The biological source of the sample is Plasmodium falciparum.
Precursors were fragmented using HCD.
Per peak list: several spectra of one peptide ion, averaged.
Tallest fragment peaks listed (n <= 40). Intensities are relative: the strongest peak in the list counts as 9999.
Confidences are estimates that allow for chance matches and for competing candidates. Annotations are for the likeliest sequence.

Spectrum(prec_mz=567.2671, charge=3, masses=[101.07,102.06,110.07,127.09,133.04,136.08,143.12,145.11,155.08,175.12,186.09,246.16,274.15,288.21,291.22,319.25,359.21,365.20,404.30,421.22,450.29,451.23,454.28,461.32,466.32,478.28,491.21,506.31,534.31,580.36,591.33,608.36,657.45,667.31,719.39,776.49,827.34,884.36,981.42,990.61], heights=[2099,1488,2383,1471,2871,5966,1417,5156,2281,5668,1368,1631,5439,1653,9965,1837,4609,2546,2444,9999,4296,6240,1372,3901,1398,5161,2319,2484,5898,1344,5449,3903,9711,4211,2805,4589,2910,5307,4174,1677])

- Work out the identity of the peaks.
  y1 +R (175.12); y3 +FE (451.23); y5 +TD (667.31); y6 +C(cam) (827.34); y7 +G (884.36); y8 +P (981.42); y8++ (491.21); b1 +(itraq4)-E (274.15); b2 +F (421.22); b3 +I (534.31); b4 +G (591.33); b5 +Q (719.39); a1 (246.16); a3 (506.31); int PG-CO (127.09); int PG (155.08); int GQ (186.09); imm. Q (101.07); imm. E (102.06); imm. C(cam) (133.04); whole tag (145.11)

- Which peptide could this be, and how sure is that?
  (itraq4)-EFIGQPGC(cam)TDFER (prob. 0.99)

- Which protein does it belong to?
  DNA-(apurinic or apyrimidinic site) endonuclease (APE1, O97240), residues 501 to 513.

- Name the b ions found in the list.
  b1, b2, b3, b4 and b5.